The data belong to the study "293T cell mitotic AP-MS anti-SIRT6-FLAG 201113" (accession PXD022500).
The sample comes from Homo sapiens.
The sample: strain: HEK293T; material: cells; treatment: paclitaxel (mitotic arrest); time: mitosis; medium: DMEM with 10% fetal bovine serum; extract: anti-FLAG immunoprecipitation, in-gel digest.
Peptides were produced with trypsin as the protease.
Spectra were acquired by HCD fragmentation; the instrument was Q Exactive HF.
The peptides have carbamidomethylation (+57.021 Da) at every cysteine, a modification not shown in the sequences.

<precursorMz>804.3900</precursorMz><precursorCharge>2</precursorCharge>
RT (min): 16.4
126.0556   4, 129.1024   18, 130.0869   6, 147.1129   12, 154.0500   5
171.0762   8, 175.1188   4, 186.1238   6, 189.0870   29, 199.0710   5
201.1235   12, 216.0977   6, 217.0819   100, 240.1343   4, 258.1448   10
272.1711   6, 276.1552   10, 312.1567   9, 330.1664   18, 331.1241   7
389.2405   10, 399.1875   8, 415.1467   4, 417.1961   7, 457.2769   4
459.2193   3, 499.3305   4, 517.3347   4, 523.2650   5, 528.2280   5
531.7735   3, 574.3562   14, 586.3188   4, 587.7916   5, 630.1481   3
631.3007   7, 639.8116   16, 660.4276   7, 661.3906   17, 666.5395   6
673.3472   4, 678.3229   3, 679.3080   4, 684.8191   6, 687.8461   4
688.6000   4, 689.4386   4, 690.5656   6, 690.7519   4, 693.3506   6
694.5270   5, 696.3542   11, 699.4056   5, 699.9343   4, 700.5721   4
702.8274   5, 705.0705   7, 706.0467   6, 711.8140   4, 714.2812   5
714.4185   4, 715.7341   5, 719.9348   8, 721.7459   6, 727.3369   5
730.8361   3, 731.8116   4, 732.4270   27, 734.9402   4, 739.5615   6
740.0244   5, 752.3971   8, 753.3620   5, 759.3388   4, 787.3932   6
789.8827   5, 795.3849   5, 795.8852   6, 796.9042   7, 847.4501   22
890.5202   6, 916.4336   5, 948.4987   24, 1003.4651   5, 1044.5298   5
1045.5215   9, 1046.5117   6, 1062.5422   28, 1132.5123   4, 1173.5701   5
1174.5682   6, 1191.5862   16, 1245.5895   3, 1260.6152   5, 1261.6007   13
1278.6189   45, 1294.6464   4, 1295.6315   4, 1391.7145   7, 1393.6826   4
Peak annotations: 147.11 (y1 +K), 276.16 (y2 +E), 389.24 (y3 +I), 517.33 (y4 +K), 574.36 (y5 +G), 661.39 (y6 +S), 732.43 (y7 +A), 847.45 (y8 +D), 948.50 (y9 +T), 1062.54 (y10 +N), 531.77 (y10^2), 1191.59 (y11 +E), 1278.62 (y12 +S), 639.81 (y12^2), 1391.71 (y13 +I), 696.35 (y13^2), 217.08 (b2 +SE), 330.17 (b3 +I), 417.20 (b4 +S), 129.10 (y1-H2O), 130.09 (y1-NH3), 258.14 (y2-H2O), 714.42 (y7-H2O), 1044.53 (y10-H2O), 1045.52 (y10-NH3), 523.27 (y10-NH3^2), 1173.57 (y11-H2O), 1174.57 (y11-NH3), 1260.62 (y12-H2O), 1261.60 (y12-NH3), 631.30 (y12-NH3^2), 687.85 (y13-NH3^2), 199.07 (b2-H2O), 312.16 (b3-H2O), 399.19 (b4-H2O), 528.23 (b5-H2O), 189.09 (a2), 795.38 (prec-H2O^2), 795.89 (prec-NH3^2), 186.12 (int(GK)), 201.12 (int(IS)), 216.10 (int(NT)), 331.12 (int(SEN))
Putative peptide: SEISENTDASGKIEK [99%]
Molecular formula: C65H110N18O29
Calculated mass: 1606.7686 Da
Error: -2.0 ppm
Bond coverage: 13 of 14
Protein match: LIM domain and actin-binding protein 1 (LIMA1, Q9UHB6)
Protein's organism: Homo sapiens
Neutral mass: 1606.765 Da
Order not shown by the fragments: S1-E2